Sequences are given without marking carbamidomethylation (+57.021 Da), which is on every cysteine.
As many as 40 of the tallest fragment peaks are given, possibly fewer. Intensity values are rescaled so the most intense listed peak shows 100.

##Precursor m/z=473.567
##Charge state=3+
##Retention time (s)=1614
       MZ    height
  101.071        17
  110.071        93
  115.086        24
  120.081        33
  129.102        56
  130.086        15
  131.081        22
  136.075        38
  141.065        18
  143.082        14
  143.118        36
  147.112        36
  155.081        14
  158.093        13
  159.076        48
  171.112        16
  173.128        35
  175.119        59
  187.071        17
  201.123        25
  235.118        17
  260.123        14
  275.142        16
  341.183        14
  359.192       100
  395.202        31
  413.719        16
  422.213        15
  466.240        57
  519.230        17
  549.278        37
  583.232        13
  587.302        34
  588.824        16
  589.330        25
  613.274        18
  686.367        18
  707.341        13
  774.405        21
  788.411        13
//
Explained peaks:
175.119,y1 +R
395.202,y3 +GY
466.240,y4 +A
613.274,y5 +M[Oxidation]
422.213,b4
707.341,b7 +PTS
158.093,y1-NH3
549.278,y5-CH4SO
110.071,imm. H
136.075,imm. Y
Assignment: NGIHPTSVM[Oxidation]AGYR, 99%
Mods: oxidation on M9
Elemental formula: C60H95N19O19S
Backbone bonds with an ion: 6 of 12
Neutral mass: 1417.679 Da
Order not shown by the fragments: N1-H4, P5-S7, G11-Y12

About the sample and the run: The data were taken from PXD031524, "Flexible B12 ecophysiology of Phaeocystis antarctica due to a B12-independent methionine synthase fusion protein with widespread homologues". Material from Phaeocystis antarctica was analysed. Enzyme used for proteolysis: trypsin. Acquired on Q Exactive.